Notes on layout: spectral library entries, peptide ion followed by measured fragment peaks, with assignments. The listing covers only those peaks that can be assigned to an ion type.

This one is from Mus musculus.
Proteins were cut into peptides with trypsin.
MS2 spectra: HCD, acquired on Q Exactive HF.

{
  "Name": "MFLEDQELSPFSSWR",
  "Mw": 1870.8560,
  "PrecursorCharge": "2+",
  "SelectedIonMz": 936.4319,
  "mzs": [120.080, 175.118, 201.123, 215.139, 233.164, 243.132, 244.092, 251.120, 258.107, 261.159, 279.115, 358.160, 361.197, 373.135, 390.201, 392.197, 448.228, 535.260, 779.379, 866.413, 979.493, 1108.540, 1219.566, 1236.603, 1351.630, 1480.671, 1593.736],
  "intensities": [37, 32, 7, 11, 13, 25, 16, 100, 5, 5, 93, 12, 10, 15, 10, 25, 13, 14, 88, 71, 52, 32, 13, 30, 33, 28, 12],
  "ann": ["imm. F", "y1", "internal LS", "internal LE-CO", "internal FL-CO", "internal LE", "internal DQ", "a2", "internal QE", "internal FL", "b2", "internal LED", "y2", "internal EDQ", "internal FLE", "b3", "y3", "y4", "y6", "y7", "y8", "y9", "y10-NH3", "y10", "y11", "y12", "y13"]
}
Confidence: 99%

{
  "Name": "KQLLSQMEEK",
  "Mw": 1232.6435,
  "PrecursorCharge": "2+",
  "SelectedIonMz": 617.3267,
  "mzs": [129.102, 130.086, 147.112, 239.149, 240.133, 257.159, 258.144, 276.155, 311.171, 329.181, 387.187, 405.197, 536.233, 751.327, 864.413, 977.494, 1088.520, 1105.560],
  "intensities": [100, 17, 24, 11, 21, 7, 23, 19, 7, 7, 10, 7, 9, 21, 18, 29, 11, 12],
  "ann": ["y1-H2O", "y1-NH3", "y1", "b2-H2O", "b2-NH3", "b2", "y2-H2O", "y2", "internal LSQ-H2O", "internal LSQ", "y3-H2O", "y3", "y4", "y6", "y7", "y8", "y9-NH3", "y9"]
}
Confidence: 99%